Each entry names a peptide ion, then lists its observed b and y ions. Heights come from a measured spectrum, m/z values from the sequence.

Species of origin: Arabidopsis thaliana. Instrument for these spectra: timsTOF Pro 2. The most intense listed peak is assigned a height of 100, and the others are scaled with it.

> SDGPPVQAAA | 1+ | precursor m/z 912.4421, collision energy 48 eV
553.262	100	b6
653.362	99	y7
710.383	94	y8
752.357	46	b8
823.394	85	b9

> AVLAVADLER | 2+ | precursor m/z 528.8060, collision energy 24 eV
417.246	59	y3
454.302	17	b5
532.273	25	y4
603.310	27	y5
640.366	12	b7
702.378	100	y6
773.415	51	y7
886.499	27	y8

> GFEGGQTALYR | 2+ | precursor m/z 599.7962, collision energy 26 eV
334.140	28	b3
338.182	44	y2
391.161	47	b4
451.266	71	y3
522.303	26	y4
576.241	43	b6
623.351	96	y5
677.289	36	b7
748.326	38	b8
751.410	50	y6
808.431	62	y7
861.410	16	b9
865.453	100	y8
994.495	56	y9

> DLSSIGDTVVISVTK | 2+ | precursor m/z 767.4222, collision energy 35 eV
229.118	7	b2
248.160	5	y2
316.150	9	b3
347.229	15	y3
403.182	10	b4
434.261	28	y4
516.266	13	b5
547.345	24	y5
573.288	17	b6
646.413	34	y6
688.315	7	b7
745.482	11	y7
789.362	8	b8
846.529	28	y8
888.431	6	b9
961.556	16	y9
987.499	5	b10
1018.578	100	y10
1100.583	6	b11
1131.662	27	y11
1187.615	3	b12
1218.694	19	y12
1286.684	5	b13
1305.726	7	y13

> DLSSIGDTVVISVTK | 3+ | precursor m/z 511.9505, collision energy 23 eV
248.160	80	y2
434.261	100	y4
516.266	39	b5
547.345	85	y5
646.413	78	y6
688.315	36	b7
745.482	91	y7
789.362	40	b8
987.499	29	b10
1018.578	53	y10

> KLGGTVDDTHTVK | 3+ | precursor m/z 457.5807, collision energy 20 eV
347.229	60	y3
457.277	18	b5
556.345	20	b6
563.280	64	b11^2
565.278	100	y11^2
621.820	70	y12^2
671.372	48	b7
700.362	40	y6
786.399	70	b8
815.389	5	y7
887.447	24	b9
1129.548	31	y11